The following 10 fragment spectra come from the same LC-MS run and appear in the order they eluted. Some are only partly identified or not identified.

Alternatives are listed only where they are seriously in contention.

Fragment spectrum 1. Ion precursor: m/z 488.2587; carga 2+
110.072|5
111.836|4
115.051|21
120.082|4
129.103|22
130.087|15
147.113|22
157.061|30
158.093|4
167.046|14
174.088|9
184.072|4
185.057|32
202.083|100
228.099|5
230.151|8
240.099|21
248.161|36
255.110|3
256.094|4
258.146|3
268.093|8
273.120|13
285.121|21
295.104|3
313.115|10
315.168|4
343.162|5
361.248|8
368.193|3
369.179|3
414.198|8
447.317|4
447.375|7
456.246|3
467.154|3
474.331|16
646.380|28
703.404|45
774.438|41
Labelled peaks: 147.113 y1, 248.161 y2, 361.248 y3, 474.331 y4, 646.380 y6, 703.404 y7, 774.438 y8, 202.083 b2, 273.120 b3, 129.103 y1-H2O, 130.087 y1-NH3, 230.151 y2-H2O, 184.072 b2-H2O, 185.057 b2-NH3, 255.110 b3-H2O, 256.094 b3-NH3, 313.115 b4-NH3, 174.088 a2, 115.051 int. GG, 343.162 int. GGDL
Best hit: SNAGGDLITK
Probability: 0.99
Calculated mass: 974.5033 Da

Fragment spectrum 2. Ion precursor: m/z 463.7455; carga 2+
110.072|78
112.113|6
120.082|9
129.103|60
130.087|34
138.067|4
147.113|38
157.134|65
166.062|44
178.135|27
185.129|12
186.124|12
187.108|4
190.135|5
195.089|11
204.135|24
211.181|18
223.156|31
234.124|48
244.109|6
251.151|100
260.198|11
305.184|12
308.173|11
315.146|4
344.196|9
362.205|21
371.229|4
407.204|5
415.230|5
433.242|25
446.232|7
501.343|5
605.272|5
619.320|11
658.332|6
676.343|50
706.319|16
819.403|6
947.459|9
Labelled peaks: 147.113 y1, 204.135 y2, 305.184 y3, 362.205 y4, 433.242 y5, 619.320 y6, 676.343 y7, 407.204 y8^2, 251.151 b2, 308.173 b3, 129.103 y1-H2O, 130.087 y1-NH3, 186.124 y2-H2O, 187.108 y2-NH3, 344.196 y4-H2O, 415.230 y5-H2O, 658.332 y7-H2O, 223.156 a2, 195.089 int. HG, 244.109 int. GW, 315.146 int. GWA, 110.072 imm H
Best hit: LHGWAGTGK
Probability: 0.99
Calculated mass: 925.4770 Da

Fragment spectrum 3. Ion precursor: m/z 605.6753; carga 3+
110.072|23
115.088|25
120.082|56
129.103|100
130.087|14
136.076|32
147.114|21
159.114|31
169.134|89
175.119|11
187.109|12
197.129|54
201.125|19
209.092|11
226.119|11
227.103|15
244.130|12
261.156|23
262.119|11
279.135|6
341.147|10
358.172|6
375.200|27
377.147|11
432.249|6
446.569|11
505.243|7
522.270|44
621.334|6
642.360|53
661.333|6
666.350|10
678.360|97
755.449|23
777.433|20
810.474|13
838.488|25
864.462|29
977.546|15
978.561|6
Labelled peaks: 147.114 y1, 261.156 y2, 375.200 y3, 522.270 y4, 621.334 y5, 678.360 y6, 777.433 y7, 864.462 y8, 977.546 y9, 130.087 y1-NH3, 244.130 y2-NH3, 358.172 y3-NH3, 505.243 y4-NH3, 661.333 y6-NH3, 129.103 a1, 159.114 int. SV-CO, 169.134 int. PV-CO, 187.109 int. SV, 197.129 int. PV, 201.125 int. LS, 209.092 int. EP-H2O, 227.103 int. EP, 262.119 int. FN, 120.082 imm F
Best hit: [+43.0058]-LKDLEPVLSVGVFNNK
Probability: 0.90
Calculated mass: 1813.9938 Da

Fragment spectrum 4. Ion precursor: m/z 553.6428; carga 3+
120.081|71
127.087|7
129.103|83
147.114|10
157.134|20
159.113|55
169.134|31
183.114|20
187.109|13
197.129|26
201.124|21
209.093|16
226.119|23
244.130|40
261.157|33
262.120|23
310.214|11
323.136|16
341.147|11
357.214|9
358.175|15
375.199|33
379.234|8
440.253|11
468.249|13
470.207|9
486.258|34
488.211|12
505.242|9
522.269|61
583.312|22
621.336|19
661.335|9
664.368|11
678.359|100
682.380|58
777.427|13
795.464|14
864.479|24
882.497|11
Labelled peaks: 147.114 y1, 261.157 y2, 375.199 y3, 522.269 y4, 621.336 y5, 678.359 y6, 777.427 y7, 244.130 b2, 357.214 b3, 486.258 b4, 583.312 b5, 682.380 b6, 795.464 b7, 882.497 b8, 129.103 y1-H2O, 358.175 y3-NH3, 505.242 y4-NH3, 661.335 y6-NH3, 226.119 b2-H2O, 468.249 b4-H2O, 664.368 b6-H2O, 864.479 b8-H2O, 159.113 int. SV-CO, 169.134 int. PV-CO, 183.114 int. LS-H2O, 187.109 int. SV, 197.129 int. PV, 201.124 int. LS, 262.120 int. FN, 310.214 int. PVL, 120.081 imm F
Best hit: KDLEPVLSVGVFNNK
Probability: 0.99
Calculated mass: 1657.9039 Da

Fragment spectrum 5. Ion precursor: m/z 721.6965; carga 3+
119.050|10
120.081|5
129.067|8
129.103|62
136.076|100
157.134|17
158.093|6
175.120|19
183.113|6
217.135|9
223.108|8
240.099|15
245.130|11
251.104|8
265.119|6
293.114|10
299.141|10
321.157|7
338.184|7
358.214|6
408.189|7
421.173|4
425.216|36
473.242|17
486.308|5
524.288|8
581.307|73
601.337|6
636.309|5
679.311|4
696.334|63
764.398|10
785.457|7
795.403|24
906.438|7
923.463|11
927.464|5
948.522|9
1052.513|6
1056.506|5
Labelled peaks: 175.120 y1, 338.184 y2, 425.216 y3, 524.288 y4, 581.307 y5, 696.334 y6, 795.403 y7, 923.463 y8, 1052.513 y9, 785.457 b7, 948.522 b8, 158.093 y1-NH3, 321.157 y2-NH3, 408.189 y3-NH3, 679.311 y6-NH3, 906.438 y8-NH3, 157.134 a2, 217.135 int. PF-CO, 223.108 int. SY-CO, 245.130 int. PF, 251.104 int. SY, 265.119 int. YE-CO, 293.114 int. YE, 358.214 int. PFL, 421.173 int. YEQ, 473.242 int. PFLD, 486.308 int. IKPF, 636.309 int. PFLDY, 120.081 imm F, 136.076 imm Y
Best hit: AIKPFLDYYEQVDGVSYR
Probability: 0.99
Calculated mass: 2162.0684 Da

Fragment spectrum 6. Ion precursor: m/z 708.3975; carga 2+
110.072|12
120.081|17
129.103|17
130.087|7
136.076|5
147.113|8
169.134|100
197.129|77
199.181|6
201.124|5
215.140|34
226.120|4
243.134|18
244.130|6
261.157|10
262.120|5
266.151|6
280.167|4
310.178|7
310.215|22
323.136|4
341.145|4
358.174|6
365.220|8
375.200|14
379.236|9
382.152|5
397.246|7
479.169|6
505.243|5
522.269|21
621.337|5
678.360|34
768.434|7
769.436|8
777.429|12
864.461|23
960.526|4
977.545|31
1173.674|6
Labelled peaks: 147.113 y1, 261.157 y2, 375.200 y3, 522.269 y4, 621.337 y5, 678.360 y6, 777.429 y7, 864.461 y8, 977.545 y9, 1173.674 y11, 243.134 b2, 129.103 y1-H2O, 130.087 y1-NH3, 244.130 y2-NH3, 358.174 y3-NH3, 505.243 y4-NH3, 960.526 y9-NH3, 215.140 a2, 169.134 int. PV-CO, 197.129 int. PV, 201.124 int. LS, 262.120 int. FN, 310.215 int. PVL, 397.246 int. PVLS, 120.081 imm F
Best hit: LEPVLSVGVFNNK
Probability: 0.99
Calculated mass: 1414.7820 Da

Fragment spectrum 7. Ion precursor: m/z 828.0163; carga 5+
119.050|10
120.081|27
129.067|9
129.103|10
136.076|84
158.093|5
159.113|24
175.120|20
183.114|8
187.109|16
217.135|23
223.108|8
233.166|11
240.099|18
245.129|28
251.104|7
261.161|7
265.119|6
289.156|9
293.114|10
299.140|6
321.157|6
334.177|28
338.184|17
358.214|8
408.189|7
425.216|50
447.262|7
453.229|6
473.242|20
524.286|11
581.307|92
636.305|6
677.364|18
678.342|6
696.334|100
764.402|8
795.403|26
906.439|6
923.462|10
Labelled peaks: 175.120 y1, 338.184 y2, 425.216 y3, 524.286 y4, 581.307 y5, 696.334 y6, 795.403 y7, 923.462 y8, 187.109 b2, 334.177 b3, 447.262 b4, 158.093 y1-NH3, 321.157 y2-NH3, 408.189 y3-NH3, 906.439 y8-NH3, 453.229 y8-H2O^2, 159.113 a2, 217.135 int. PF-CO, 223.108 int. SY-CO, 233.166 int. FI-CO, 245.129 int. PF, 251.104 int. SY, 261.161 int. FI, 265.119 int. YE-CO, 293.114 int. YE, 358.214 int. PFL, 473.242 int. PFLD, 636.305 int. PFLDY, 120.081 imm F, 136.076 imm Y
Best hit: SVFIFDEM[+15.9949]DKLHPGIIDAIKPFLDYYEQVDGVSYR
Probability: 0.90
Calculated mass: 4135.0289 Da

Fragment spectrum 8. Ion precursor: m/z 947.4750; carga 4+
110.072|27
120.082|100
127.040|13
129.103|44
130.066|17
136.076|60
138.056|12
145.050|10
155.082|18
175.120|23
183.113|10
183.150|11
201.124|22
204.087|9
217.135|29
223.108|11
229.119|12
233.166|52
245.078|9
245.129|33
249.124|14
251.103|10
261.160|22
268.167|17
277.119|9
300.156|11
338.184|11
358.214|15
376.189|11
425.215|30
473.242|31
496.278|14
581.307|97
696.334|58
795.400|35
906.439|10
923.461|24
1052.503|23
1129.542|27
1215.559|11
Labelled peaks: 175.120 y1, 338.184 y2, 425.215 y3, 581.307 y5, 696.334 y6, 795.400 y7, 923.461 y8, 1052.503 y9, 1215.559 y10, 261.160 b2, 376.189 b3, 1129.542 b9, 906.439 y8-NH3, 233.166 a2, 155.082 int. PG, 201.124 int. ID-CO, 217.135 int. PF-CO, 223.108 int. SY-CO, 229.119 int. ID, 245.078 int. DE, 245.129 int. PF, 251.103 int. SY, 268.167 int. PGI, 300.156 int. IDA, 358.214 int. PFL, 473.242 int. PFLD, 496.278 int. PGIID, 110.072 imm H, 120.082 imm F, 136.076 imm Y
Best hit: IFDEMDKLHPGIIDAIKPFLDYYEQVDGVSYR
Probability: 0.90
Calculated mass: 3785.8651 Da

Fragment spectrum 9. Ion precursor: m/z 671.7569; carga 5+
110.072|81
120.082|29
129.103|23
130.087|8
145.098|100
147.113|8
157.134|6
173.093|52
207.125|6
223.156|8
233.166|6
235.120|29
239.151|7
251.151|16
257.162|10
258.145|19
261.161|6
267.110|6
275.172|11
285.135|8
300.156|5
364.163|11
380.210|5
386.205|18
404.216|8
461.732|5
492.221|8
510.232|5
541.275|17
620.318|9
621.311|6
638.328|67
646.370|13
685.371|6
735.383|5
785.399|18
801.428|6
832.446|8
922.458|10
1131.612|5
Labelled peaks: 147.113 y1, 275.172 y2, 404.216 y3, 541.275 y4, 638.328 y5, 785.399 y6, 922.458 y7, 461.732 y7^2, 735.383 y12^2, 300.156 b3, 129.103 y1-H2O, 130.087 y1-NH3, 257.162 y2-H2O, 258.145 y2-NH3, 386.205 y3-H2O, 620.318 y5-H2O, 207.125 int. HP-CO, 223.156 int. LH-CO, 233.166 int. LF-CO, 235.120 int. HP, 251.151 int. LH, 261.161 int. LF, 267.110 int. HE, 285.135 int. HF, 364.163 int. PHE, 492.221 int. PHEQ, 110.072 imm H, 120.082 imm F
Best hit: VAENLHPKGLKSN[+0.9840]FVHLFVSTLHFPHEQK
Probability: 0.40
Could also be: VAEN[+0.9840]LHPKGLKSNFVHLFVSTLHFPHEQK 0.40; VAENLHPKGLKSNFVHLFVSTLHFPHEQK as its M+1 isotope 0.05

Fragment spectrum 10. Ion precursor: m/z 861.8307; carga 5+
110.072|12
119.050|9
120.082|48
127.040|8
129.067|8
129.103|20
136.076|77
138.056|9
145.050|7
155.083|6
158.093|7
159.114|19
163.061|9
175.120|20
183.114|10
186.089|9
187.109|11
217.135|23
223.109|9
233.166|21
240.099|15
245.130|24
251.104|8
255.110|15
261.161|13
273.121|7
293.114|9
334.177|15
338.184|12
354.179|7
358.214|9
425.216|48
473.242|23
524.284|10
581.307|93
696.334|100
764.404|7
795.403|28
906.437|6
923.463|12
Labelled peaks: 175.120 y1, 338.184 y2, 425.216 y3, 524.284 y4, 581.307 y5, 696.334 y6, 795.403 y7, 923.463 y8, 186.089 b2, 273.121 b3, 906.437 y8-NH3, 255.110 b3-H2O, 354.179 b4-H2O, 158.093 a2, 155.083 int. PG, 159.114 int. SV-CO, 187.109 int. SV, 217.135 int. PF-CO, 223.109 int. SY-CO, 233.166 int. FI-CO, 245.130 int. PF, 251.104 int. SY, 261.161 int. FI, 293.114 int. YE, 334.177 int. SVF, 358.214 int. PFL, 473.242 int. PFLD, 110.072 imm H, 120.082 imm F, 136.076 imm Y
Best hit: ANSVFIFDEMDKLHPGIIDAIKPFLDYYEQVDGVSYR
Probability: 0.90
Calculated mass: 4304.1140 Da

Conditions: The biological source of the sample is Homo sapiens. Fragmentation was carried out by HCD.